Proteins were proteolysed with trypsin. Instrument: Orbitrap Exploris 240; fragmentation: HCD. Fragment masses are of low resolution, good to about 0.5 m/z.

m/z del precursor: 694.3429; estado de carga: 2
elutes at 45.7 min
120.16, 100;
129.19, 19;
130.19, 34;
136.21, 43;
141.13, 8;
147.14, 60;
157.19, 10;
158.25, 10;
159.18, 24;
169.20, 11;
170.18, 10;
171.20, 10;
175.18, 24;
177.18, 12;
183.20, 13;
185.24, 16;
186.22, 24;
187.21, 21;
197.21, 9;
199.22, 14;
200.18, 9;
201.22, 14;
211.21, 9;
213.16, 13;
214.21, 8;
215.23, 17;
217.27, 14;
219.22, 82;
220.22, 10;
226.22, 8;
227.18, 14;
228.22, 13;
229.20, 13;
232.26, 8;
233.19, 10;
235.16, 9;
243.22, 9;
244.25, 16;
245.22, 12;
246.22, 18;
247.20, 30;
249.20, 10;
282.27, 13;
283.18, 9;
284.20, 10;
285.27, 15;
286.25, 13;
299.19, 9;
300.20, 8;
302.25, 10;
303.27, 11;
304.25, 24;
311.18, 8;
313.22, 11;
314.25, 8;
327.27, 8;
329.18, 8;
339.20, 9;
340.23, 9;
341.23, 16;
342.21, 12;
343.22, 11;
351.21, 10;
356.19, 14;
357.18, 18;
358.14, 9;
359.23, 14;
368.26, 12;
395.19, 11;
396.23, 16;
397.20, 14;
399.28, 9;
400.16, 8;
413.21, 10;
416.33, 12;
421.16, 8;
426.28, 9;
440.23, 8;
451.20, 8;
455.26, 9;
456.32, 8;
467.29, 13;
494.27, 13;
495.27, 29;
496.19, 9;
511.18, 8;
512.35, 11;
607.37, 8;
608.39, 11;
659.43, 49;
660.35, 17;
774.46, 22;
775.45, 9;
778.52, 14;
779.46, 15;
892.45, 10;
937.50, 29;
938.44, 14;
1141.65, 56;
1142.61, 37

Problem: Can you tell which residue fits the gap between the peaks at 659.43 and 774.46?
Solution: The residue matching the gap of 115.03 is aspartate (D), residue mass 115.03.

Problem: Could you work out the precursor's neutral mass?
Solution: Evaluating 2 × (m/z − 1.00728) gives 1386.671 Da.

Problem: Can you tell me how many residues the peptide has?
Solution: It contains 12 residues.

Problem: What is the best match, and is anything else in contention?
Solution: FVGFYDGWIAGR [confident, 99%]

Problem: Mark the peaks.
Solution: 136.21 -> immonium Y; 157.19 -> y1-H2O; 159.18 -> immonium W; 175.18 -> y1; 219.22 -> a2; 232.26 -> y2; 247.20 -> b2; 285.27 -> y3-H2O; 303.27 -> y3; 304.25 -> b3; 399.28 -> y4-NH3; 416.33 -> y4; 451.20 -> b4; 659.43 -> y6; 660.35 -> y6 13C; 774.46 -> y7; 775.45 -> y7 13C; 937.50 -> y8; 938.44 -> y8 13C; 1141.65 -> y10; 1142.61 -> y10 13C

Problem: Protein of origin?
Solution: Galactosylgalactosylxylosylprotein 3-beta-glucuronosyltransferase (LOC411457, A0A7M7M123), residues 277 to 288.

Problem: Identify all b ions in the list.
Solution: b2, b3 and b4.

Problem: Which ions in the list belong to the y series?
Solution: y1, y2, y3, y4, y6, y7, y8 and y10.

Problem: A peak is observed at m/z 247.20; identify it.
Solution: m/z 247.20, ion b2, the first 2 residues (FV), charge 1+.